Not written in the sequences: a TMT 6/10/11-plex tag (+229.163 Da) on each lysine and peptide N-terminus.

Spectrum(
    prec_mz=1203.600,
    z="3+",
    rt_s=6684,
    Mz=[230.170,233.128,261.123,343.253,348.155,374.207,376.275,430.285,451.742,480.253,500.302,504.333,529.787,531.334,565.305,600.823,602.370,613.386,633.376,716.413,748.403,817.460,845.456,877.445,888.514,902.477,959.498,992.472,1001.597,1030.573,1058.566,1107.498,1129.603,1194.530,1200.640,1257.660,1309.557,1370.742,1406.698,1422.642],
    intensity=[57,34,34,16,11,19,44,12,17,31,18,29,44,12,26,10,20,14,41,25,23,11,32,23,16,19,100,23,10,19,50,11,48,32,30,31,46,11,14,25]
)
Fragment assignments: 230.170 cleaved tag, 233.128 PY-CO internal, 261.123 PY internal, 343.253 b1, 348.155 SPY internal, 374.207 PYL internal, 376.275 y1, 430.285 b2, 504.333 y2, 531.334 b3, 602.370 b4, 633.376 y3, 716.413 b5, 748.403 y4, 817.460 a6, 845.456 b6, 877.445 y5, 902.477 b7, 959.498 b8, 992.472 y6, 1030.573 a9, 1058.566 b9, 1107.498 y7, 1129.603 b10, 1194.530 y8, 1200.640 b11, 1257.660 b12, 1309.557 y9, 1370.742 b13, 1422.642 y10
Possible sequences:
#1 LSTANEGGVAAGLGALDSPYLIDSDDEDEQK - 99%
Mods: only the fixed ones
Calculated monoisotopic mass: 3607.7783 Da
Neutral mass: 3607.778 Da
Order taken from the database: G14-L21

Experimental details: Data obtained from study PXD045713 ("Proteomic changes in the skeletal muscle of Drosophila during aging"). Derived from Drosophila melanogaster. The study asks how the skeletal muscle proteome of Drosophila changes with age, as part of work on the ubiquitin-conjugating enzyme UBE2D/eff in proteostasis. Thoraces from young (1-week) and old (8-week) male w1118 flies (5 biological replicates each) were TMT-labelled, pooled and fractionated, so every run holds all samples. Conditions of this sample: run type: fraction series; strain: w1118; material: thorax (skeletal muscle), male; mixed conditions: age 1 week and 8 weeks; fraction: 10. Protease for the digest: trypsin. Instrument and fragmentation method: Orbitrap Fusion, HCD.